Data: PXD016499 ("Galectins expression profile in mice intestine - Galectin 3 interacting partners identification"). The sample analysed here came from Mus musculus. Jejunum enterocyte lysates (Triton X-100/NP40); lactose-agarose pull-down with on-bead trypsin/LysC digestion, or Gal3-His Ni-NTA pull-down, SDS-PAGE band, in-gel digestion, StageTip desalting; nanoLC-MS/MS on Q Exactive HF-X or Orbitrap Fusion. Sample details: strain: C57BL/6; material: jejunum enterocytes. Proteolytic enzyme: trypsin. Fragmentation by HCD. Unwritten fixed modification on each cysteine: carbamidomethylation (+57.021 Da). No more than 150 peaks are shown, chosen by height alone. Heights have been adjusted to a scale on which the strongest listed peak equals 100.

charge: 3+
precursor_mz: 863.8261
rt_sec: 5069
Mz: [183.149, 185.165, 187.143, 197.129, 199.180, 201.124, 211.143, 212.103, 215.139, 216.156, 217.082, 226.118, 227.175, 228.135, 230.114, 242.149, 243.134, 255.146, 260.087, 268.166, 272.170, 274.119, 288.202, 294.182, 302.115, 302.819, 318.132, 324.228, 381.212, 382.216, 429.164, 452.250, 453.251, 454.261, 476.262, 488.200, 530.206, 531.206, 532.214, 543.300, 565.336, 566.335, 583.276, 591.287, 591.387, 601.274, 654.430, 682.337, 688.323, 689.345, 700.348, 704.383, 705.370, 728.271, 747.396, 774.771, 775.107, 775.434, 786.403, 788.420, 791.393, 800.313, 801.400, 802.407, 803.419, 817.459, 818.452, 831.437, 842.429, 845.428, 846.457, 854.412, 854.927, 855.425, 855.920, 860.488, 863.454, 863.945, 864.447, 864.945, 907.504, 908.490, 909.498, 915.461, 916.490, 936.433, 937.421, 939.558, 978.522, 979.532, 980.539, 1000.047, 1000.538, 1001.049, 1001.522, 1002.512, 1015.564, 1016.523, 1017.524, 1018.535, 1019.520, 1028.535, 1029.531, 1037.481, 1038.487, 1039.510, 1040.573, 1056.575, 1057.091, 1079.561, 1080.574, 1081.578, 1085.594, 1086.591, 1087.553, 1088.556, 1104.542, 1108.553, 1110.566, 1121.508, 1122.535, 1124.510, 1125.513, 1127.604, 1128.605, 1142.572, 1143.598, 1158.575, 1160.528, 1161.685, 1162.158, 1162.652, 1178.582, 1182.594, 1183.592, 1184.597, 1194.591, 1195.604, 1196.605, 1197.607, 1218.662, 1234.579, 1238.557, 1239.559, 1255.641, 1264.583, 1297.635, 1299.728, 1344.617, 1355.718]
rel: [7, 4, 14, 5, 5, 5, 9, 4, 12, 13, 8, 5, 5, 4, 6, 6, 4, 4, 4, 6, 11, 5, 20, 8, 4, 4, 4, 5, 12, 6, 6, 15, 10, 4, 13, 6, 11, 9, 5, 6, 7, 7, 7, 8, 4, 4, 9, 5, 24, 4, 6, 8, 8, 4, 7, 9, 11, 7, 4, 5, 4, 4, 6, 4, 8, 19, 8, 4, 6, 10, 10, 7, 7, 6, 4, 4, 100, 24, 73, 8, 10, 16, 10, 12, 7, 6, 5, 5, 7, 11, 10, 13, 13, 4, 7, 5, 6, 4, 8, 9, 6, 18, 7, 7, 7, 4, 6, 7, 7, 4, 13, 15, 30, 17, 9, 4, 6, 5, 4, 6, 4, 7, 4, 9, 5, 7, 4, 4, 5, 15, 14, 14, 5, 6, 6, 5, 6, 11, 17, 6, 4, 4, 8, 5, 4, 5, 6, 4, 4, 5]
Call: GPLPLLGQSEAVKTLPQLSAVSDIR (0.90)
Modifications: none | Theoretical neutral mass: 2588.4538 Da | Cleavages seen: 9 of 24 | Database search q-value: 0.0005 | Protein: D-glutamate cyclase, mitochondrial (Dglucy, Q8BH86) | Protein's organism: Mus musculus
Assignments: 1085.594 = y10, 288.202 = y2, 1086.591 = y10 M+1, 1000.047 = y19 2+, 775.107 = y22 3+ M+1, 907.504 = y17 2+, 846.457 = b9-NH3, 774.771 = y22 3+, 1056.575 = y20 2+, 747.396 = y7, 268.166 = b3, 543.300 = y10 2+, 1299.728 = y12, 860.488 = y8, 591.387 = b6